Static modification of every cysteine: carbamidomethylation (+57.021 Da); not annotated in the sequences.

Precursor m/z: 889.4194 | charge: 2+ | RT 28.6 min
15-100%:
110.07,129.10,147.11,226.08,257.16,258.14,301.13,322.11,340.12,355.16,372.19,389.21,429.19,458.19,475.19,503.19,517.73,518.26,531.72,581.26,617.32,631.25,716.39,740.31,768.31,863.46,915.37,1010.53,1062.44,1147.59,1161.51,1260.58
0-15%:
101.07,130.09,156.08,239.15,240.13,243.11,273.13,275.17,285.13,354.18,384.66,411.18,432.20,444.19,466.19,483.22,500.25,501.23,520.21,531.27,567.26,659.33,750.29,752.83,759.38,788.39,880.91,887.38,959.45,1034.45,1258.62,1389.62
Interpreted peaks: 147.11 [y1 +K], 275.17 [y2 +Q], 389.21 [y3 +N], 518.26 [y4 +E], 617.32 [y5 +V], 716.39 [y6 +V], 863.46 [y7 +F], 1010.53 [y8 +F], 1147.59 [y9 +H], 788.39 [y12++ +HYQ], 340.12 [b3 +SDH], 503.19 [b4 +Y], 631.25 [b5 +Q], 768.31 [b6 +H], 915.37 [b7 +F], 458.19 [b7++], 1062.44 [b8 +F], 531.72 [b8++], 1161.51 [b9 +V], 581.26 [b9++], 1260.58 [b10 +V], 1389.62 [b11 +E], 129.10 [y1-H2O], 130.09 [y1-NH3], 257.16 [y2-H2O], 258.14 [y2-NH3], 372.19 [y3-NH3], 500.25 [y4-H2O], 501.23 [y4-NH3], 1258.62 [y10-NH3], 322.11 [b3-H2O], 750.29 [b6-H2O], 475.19 [a4], 740.31 [a6], 887.38 [a7], 1034.45 [a8], 880.91 [prec-NH3++], 243.11 [NQ internal], 273.13 [HY-CO internal], 285.13 [HF internal], 301.13 [HY internal], 429.19 [HYQ internal], 432.20 [HFF internal], 531.27 [HFFV internal], 101.07 [imm(Q)], 110.07 [imm(H)]
Interpretation: SDHYQHFFVVENQK - confident
Calculated mass: 1776.8220 Da | Precursor neutral mass: 1776.824 Da | Order not fixed by the main ion series: S1-D2

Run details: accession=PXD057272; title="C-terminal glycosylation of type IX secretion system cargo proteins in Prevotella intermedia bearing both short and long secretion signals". In terms of species, the sample is from Prevotella intermedia ATCC 25611 = DSM 20706. Conditions of this sample: strain: ATCC 25611; medium: brain-heart infusion and tryptic soy broth with hemin, vitamin K and cysteine; time: 24 h growth. The protease here was trypsin. These spectra were measured on Orbitrap Fusion Lumos.